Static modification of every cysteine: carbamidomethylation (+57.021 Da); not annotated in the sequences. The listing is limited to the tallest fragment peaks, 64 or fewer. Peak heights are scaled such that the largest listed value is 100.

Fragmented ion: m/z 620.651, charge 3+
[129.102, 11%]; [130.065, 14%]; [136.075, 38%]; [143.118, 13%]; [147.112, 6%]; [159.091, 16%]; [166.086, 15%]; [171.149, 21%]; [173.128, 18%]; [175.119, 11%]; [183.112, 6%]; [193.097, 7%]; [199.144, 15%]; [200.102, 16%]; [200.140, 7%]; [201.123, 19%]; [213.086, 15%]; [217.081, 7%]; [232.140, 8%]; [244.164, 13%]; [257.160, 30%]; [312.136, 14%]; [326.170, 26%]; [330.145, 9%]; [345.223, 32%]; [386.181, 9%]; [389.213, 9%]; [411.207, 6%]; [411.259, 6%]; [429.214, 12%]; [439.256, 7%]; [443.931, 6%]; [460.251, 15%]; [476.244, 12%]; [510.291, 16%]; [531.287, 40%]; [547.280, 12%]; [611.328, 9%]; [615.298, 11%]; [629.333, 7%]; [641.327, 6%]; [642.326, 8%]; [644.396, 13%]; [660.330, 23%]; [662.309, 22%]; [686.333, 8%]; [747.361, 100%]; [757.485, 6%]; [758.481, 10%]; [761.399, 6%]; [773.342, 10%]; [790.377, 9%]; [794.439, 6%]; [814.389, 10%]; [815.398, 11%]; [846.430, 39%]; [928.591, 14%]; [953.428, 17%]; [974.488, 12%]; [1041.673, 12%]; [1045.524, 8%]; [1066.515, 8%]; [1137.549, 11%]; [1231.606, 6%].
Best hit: LSPMTVWAQVSEADIGR
Confidence: near certain
Calculated mass: 1858.9247 Da; Precursor neutral mass: 1858.931 Da
Interpreted peaks:
[129.102, 11%] n/a; [130.065, 14%] n/a; [136.075, 38%] n/a; [143.118, 13%] n/a; [147.112, 6%] n/a; [159.091, 16%] imm(W); [166.086, 15%] n/a; [171.149, 21%] n/a; [173.128, 18%] a2; [175.119, 11%] y1; [183.112, 6%] b2-H2O; [193.097, 7%] n/a; [199.144, 15%] n/a; [200.102, 16%] internal AQ; [200.140, 7%] n/a; [201.123, 19%] b2; [213.086, 15%] n/a; [217.081, 7%] internal SE; [232.140, 8%] y2; [244.164, 13%] n/a; [257.160, 30%] n/a; [312.136, 14%] internal PMT-H2O; [326.170, 26%] n/a; [330.145, 9%] internal PMT; [345.223, 32%] y3; [386.181, 9%] internal WAQ; [389.213, 9%] n/a; [411.207, 6%] b4-H2O; [411.259, 6%] n/a; [429.214, 12%] b4; [439.256, 7%] n/a; [443.931, 6%] n/a; [460.251, 15%] y4; [476.244, 12%] n/a; [510.291, 16%] n/a; [531.287, 40%] y5; [547.280, 12%] n/a; [611.328, 9%] n/a; [615.298, 11%] internal PMTVW; [629.333, 7%] b6; [641.327, 6%] n/a; [642.326, 8%] y6-H2O; [644.396, 13%] n/a; [660.330, 23%] y6; [662.309, 22%] n/a; [686.333, 8%] internal PMTVWA; [747.361, 100%] y7; [757.485, 6%] n/a; [758.481, 10%] n/a; [761.399, 6%] n/a; [773.342, 10%] n/a; [790.377, 9%] n/a; [794.439, 6%] n/a; [814.389, 10%] n/a; [815.398, 11%] n/a; [846.430, 39%] y8; [928.591, 14%] n/a; [953.428, 17%] n/a; [974.488, 12%] y9; [1041.673, 12%] n/a; [1045.524, 8%] y10; [1066.515, 8%] n/a; [1137.549, 11%] n/a; [1231.606, 6%] y11.
Looks chimeric with: GGGIPDLIAIYQDASGNAK [z=3] - y1 147.11, y4 389.21, y5 476.24, y6 547.28, y7 662.31, b9 794.44, y9 953.43, y10 1066.52, y11 1137.55

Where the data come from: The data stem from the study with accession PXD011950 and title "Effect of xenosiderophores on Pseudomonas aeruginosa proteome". Organism of origin: Pseudomonas aeruginosa PAO1. The protease here was trypsin. Mass spectrometer used: Q Exactive.